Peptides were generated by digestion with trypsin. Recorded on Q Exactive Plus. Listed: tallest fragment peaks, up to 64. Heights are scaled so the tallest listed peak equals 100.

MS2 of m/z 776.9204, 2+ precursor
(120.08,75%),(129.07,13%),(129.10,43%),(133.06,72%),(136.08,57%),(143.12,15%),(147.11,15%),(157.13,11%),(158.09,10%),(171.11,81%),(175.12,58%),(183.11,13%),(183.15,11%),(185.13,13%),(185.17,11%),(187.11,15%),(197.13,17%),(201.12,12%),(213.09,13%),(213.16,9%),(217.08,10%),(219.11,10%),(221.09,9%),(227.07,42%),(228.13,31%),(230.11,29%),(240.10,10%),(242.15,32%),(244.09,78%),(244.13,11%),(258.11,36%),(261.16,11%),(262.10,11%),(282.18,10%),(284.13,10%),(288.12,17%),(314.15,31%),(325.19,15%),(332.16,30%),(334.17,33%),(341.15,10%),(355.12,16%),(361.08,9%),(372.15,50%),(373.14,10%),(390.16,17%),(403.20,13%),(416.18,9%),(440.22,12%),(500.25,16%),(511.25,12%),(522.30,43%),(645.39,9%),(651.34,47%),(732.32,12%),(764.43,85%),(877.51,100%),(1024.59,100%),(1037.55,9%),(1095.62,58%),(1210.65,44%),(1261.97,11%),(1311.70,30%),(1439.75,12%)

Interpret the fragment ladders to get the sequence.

A neutral mass of 1551.826 Da follows from the precursor at m/z 776.9204 with charge 2+.

Stepping through the y ions from the C-terminus, beginning from water plus a proton (19.018):
y1 175.12: +156.10 = R
y ion 522.30: +347.18 = an open gap
y ion 651.34: +129.04 = E
y ion 764.43: +113.09 = L/I
y ion 877.51: +113.08 = L/I
y ion 1024.59: +147.08 = F
y ion 1095.62: +71.03 = A
y ion 1210.65: +115.03 = D
y ion 1311.70: +101.05 = T
y ion 1439.75: +128.05 = a gap that may be Q, or A + G (this step gives no order)
Beyond the last y ion, up to the whole peptide (MH+): 113.08 = L/I

b series, read from the N-terminus, starting from a proton (1.007):
b2 171.11: +170.10 = a gap that may be A + V, or G + L/I (this step gives no order)
b3 242.15: +71.04 = A

Given the precursor mass, the b ion at 171.11 and the y ion at 1439.75 break bonds that are 57.02 apart: G

From these steps alone: LGATDAFLLE<gap 347.18>R. I and L are not distinguished.

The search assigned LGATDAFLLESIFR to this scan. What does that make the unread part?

347.18: SIF, 347.185 by calculation
The peptide's calculated mass is 1551.830 Da.

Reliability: confident, 99%
What each peak is: 877.51 = y7, 1024.59 = y8, 764.43 = y6, 171.11 = b2, 120.08 = imm. F, 175.12 = y1, 1095.62 = y9, 651.34 = y5, 1210.65 = y10, 522.30 = y4, 242.15 = b3, 1311.70 = y11, 230.11 = GAT internal, 288.12 = ATD internal, 143.12 = a2, 325.19 = b4-H2O, 129.07 = GA internal, 183.11 = SI-H2O internal, 201.12 = SI internal, 1439.75 = y13, 440.22 = b5-H2O, 511.25 = b6-H2O, 261.16 = FL internal, 158.09 = y1-NH3, 217.08 = TD internal, 219.11 = AF internal